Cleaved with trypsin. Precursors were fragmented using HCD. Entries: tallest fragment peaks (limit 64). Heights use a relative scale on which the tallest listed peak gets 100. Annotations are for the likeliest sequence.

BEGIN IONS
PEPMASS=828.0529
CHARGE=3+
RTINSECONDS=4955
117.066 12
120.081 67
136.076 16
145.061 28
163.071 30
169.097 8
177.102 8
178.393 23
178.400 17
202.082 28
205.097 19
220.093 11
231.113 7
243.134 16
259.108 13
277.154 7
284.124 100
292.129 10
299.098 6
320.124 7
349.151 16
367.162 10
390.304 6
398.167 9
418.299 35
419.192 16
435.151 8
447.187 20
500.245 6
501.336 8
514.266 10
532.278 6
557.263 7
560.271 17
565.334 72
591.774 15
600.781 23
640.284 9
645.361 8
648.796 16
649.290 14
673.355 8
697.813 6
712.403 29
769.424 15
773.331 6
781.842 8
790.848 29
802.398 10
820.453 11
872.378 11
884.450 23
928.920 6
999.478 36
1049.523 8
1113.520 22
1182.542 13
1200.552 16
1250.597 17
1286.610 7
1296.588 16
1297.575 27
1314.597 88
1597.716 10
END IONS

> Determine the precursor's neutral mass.
First m/z − 1.00728, then × 3: 2481.137 Da.

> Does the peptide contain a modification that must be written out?
Yes; a TMTpro tag on the N-terminus and oxidation on M2.

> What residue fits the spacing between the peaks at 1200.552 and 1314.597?
With a residue mass of 114.043, asparagine (N) matches the gap of 114.045.

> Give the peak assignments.
immonium F = 120.081, immonium Y = 136.076, y2-H2O = 145.061, y2 = 163.071, internal PA = 169.097, internal FG-CO = 177.102, y3-H2O = 202.082, internal FG = 205.097, y3 = 220.093, internal LE = 243.134, internal YL = 277.154, internal PAD = 284.124, internal FGS = 292.129, internal FGD = 320.124, y4-H2O = 349.151, y4 = 367.162, a1 = 390.304, internal NPAD = 398.167, b1 = 418.299, internal FGDD = 435.151, internal PADY = 447.187, b2-CH4SO = 501.336, internal PADYL = 560.271, b2 = 565.334, internal PADYLL = 673.355, b3 = 712.403, b4 = 769.424, b5-CH4SO = 820.453, b5 = 884.450, b6 = 999.478, b7-CH4SO = 1049.523, b7 = 1113.520, b8-H2O = 1182.542, b8 = 1200.552, b9-CH4SO = 1250.597, a9 = 1286.610, b9-H2O = 1296.588, b9-NH3 = 1297.575, b9 = 1314.597, b12 = 1597.716

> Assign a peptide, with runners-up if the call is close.
(+304.21)-LM(+15.99)FGDDNSNPADYLLEFGSG, confident, 99%

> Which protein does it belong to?
Retrograde regulation protein 3 (RTG3, P38165), residues 467 to 486.

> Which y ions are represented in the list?
y2, y3 and y4.

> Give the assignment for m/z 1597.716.
m/z 1597.716 is labelled b12, which refers to the first 12 residues (LMFGDDNSNPAD), charge 1+.